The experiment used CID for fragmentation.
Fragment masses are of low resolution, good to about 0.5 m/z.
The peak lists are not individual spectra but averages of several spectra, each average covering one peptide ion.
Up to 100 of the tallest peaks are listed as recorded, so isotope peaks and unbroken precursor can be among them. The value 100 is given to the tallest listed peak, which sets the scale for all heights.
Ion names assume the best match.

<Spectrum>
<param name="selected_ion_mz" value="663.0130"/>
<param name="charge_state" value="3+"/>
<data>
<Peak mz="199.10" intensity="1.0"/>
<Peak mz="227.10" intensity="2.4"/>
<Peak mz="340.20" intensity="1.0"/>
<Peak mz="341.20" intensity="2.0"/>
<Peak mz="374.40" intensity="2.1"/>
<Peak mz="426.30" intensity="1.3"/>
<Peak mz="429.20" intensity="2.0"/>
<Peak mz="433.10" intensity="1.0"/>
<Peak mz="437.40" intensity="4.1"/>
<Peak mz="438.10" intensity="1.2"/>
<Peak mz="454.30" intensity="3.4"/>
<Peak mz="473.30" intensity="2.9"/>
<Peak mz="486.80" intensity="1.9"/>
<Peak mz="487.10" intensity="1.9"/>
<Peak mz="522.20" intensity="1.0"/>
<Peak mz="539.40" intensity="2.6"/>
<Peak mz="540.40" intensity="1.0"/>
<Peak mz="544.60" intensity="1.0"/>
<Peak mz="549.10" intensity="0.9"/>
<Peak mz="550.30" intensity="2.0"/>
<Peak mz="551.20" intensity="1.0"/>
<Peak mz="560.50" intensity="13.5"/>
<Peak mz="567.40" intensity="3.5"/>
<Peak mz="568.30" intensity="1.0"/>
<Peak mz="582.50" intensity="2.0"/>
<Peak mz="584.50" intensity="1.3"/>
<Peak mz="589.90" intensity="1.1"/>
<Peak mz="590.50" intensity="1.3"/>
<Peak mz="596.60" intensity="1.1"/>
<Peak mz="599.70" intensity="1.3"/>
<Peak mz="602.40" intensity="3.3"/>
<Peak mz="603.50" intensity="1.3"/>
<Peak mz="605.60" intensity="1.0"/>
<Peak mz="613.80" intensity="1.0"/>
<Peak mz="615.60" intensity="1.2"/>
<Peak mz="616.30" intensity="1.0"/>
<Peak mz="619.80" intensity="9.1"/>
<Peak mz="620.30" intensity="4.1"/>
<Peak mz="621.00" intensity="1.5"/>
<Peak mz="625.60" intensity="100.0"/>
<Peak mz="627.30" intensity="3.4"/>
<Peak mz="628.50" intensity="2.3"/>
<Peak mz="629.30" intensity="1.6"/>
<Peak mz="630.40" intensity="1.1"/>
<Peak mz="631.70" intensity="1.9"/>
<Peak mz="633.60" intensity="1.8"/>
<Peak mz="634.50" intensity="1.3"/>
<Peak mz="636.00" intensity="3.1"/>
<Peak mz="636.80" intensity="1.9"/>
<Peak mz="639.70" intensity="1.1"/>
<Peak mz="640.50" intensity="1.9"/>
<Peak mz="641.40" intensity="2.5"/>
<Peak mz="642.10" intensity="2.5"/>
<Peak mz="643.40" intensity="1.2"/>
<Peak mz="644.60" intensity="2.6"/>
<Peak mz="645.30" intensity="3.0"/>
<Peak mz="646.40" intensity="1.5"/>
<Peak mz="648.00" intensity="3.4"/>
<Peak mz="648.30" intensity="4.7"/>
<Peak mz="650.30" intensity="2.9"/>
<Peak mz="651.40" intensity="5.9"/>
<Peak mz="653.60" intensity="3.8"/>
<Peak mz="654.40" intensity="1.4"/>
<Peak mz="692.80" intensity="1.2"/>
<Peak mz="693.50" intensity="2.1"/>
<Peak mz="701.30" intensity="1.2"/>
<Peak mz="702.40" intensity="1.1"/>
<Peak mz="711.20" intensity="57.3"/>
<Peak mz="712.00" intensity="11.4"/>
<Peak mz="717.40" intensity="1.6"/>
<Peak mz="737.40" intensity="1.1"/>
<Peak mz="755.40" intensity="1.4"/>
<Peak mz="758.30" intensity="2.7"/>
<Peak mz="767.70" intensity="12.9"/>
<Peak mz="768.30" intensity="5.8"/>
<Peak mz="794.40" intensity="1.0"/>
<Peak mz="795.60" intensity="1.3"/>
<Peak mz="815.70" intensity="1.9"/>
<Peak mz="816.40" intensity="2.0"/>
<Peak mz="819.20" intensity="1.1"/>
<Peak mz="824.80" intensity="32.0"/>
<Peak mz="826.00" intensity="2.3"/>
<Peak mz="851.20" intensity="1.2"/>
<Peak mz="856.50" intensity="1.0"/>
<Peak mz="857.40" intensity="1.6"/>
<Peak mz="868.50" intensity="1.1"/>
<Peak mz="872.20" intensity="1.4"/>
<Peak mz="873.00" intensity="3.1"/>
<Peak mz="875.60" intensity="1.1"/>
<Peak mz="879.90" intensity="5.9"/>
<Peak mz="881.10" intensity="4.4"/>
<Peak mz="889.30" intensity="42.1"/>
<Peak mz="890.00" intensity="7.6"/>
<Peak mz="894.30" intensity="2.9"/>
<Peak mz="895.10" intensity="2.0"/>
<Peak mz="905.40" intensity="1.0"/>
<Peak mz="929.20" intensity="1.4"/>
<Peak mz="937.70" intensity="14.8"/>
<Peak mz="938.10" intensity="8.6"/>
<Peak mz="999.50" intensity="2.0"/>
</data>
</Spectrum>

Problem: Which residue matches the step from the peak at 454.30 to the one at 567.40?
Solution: A residue mass of 113.08, that of leucine or isoleucine (L/I), matches the observed gap of 113.10.

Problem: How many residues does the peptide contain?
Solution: 18 residues long.

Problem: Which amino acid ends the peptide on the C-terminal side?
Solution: Arginine, symbol R.

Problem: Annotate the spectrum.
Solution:
mz,ion
374.40,y4
473.30,y5
602.40,y6
560.50,y10 2+
711.20,y13 2+
767.70,y14 2+
824.80,y15 2+
889.30,y16 2+
937.70,y17 2+
454.30,b4
567.40,b5
636.00,b11 2+
693.50,b12 2+
619.80,y17-H2O 3+ or y17-NH3 3+
568.30,b5 iso1
603.50,y6 iso1

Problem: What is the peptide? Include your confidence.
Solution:
#1 LPENITAEFVRDEVAAGR [99%]

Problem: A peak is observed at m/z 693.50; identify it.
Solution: The peak at m/z 693.50 is assigned to b12 2+, which represents the first 12 residues (LPENITAEFVRD), charge 2+.